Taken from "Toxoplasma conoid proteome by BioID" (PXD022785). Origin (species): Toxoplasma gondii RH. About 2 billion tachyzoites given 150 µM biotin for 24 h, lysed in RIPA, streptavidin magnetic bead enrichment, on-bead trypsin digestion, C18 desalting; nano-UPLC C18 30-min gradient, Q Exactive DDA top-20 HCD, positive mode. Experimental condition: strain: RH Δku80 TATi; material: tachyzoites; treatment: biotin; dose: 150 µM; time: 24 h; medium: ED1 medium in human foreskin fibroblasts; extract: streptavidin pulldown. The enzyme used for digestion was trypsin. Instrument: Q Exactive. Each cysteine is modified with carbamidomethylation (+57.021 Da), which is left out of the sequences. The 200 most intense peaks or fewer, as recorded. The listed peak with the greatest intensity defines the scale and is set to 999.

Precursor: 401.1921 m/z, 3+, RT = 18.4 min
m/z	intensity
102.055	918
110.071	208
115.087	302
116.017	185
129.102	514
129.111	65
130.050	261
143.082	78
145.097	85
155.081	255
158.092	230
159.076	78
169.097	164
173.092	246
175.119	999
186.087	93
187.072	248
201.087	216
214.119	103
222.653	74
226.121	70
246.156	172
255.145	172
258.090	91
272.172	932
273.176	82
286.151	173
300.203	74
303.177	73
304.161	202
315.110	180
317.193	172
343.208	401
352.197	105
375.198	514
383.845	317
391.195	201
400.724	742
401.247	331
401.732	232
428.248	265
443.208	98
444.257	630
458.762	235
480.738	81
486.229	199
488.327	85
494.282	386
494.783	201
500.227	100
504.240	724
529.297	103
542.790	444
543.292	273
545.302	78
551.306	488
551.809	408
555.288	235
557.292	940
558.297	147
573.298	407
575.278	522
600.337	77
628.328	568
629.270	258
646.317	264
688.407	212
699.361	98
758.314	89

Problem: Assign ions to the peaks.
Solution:
175.119: y(1) +R
272.172: y(2) +P
343.208: y(3) +A
444.257: y(4) +T
573.298: y(5) +E
443.208: b(4)
500.227: b(5) +G
629.270: b(6) +E
758.314: b(7) +E
158.092: y(1)-17
255.145: y(2)-17
214.119: y(4)-17^2
555.288: y(5)-18
169.097: b(2)-17
315.110: int. GPC
102.055: Imm-E
273.176: y(2) M+1

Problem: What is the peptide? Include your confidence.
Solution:
#1 KGPCGEETAPR, probability 0.99

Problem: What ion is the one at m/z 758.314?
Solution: At m/z 758.314: b(7), corresponding to the first 7 residues (KGPCGEE), charge 1+.

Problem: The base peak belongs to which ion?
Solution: m/z 175.119 is due to y(1), that is, the last residue (R), charge 1+.